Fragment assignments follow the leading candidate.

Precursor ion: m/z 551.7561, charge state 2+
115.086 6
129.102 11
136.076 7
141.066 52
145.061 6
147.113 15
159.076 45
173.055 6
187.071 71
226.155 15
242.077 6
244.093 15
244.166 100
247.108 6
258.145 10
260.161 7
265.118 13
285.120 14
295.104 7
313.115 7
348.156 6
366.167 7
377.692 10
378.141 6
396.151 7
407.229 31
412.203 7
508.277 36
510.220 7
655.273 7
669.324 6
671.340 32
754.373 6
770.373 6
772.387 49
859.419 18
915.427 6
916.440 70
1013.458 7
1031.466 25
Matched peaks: none
Rank 1: unknown

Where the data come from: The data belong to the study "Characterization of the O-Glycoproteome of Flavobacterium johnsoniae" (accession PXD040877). The sample derives from Flavobacterium johnsoniae UW101. Sample details: strain: UW101; extract: SDS-PAGE gel bands, trypsin digest. The peptides result from digestion with trypsin. The data come from Orbitrap Fusion Lumos.